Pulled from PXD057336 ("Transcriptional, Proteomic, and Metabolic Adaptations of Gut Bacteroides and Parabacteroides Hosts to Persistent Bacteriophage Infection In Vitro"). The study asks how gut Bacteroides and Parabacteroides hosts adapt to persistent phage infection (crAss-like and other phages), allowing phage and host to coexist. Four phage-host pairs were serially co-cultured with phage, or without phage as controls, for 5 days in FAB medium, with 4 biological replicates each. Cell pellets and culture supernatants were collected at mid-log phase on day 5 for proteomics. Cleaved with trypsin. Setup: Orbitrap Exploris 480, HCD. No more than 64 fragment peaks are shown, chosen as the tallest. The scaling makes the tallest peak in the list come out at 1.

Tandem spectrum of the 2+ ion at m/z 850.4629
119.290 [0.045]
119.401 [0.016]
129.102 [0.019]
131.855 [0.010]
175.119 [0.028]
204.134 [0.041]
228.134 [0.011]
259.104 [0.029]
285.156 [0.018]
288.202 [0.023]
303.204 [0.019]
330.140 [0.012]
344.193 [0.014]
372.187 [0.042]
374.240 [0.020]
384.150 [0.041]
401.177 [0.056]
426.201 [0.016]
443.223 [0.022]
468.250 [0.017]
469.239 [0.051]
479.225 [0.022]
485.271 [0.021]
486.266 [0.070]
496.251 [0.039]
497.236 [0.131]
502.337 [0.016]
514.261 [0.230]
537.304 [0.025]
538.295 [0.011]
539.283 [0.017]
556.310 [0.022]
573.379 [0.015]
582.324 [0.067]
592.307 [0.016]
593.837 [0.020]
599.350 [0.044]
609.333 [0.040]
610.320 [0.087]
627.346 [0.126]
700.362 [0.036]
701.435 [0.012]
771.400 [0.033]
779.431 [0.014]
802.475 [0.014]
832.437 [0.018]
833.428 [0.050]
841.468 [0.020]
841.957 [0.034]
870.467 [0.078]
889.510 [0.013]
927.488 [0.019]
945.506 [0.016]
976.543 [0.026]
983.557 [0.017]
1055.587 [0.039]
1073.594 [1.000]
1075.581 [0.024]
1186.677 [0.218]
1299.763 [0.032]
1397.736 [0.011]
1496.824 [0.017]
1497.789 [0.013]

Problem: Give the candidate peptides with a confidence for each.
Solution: AASGNIIPSSTGAAKAVGK
Conf.: 90%
Other possibilities: nothing close

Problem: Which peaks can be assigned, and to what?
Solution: {"y1-H2O": 129.10, "y2": 204.13, "NI internal": 228.13, "SGN internal": 259.10, "GNI internal": 285.16, "y3": 303.20, "ASGN internal": 330.14, "SGNI internal": 372.19, "y4": 374.24, "b5-NH3": 384.15, "b5": 401.18, "a6": 486.27, "b6-H2O": 496.25, "b6-NH3": 497.24, "y5": 502.34, "b6": 514.26, "y12++": 537.30, "y13++": 593.84, "a7": 599.35, "b7-H2O": 609.33, "b7-NH3": 610.32, "b7": 627.35, "y8": 701.44, "y17++": 779.43, "y9": 802.48, "prec-H2O++": 841.47, "prec-NH3++": 841.96, "y10": 889.51, "y11": 976.54, "y12-H2O": 1055.59, "y12": 1073.59, "y13": 1186.68, "y14": 1299.76, "b16": 1397.74}

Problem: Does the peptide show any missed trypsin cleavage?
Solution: 1 (after K15).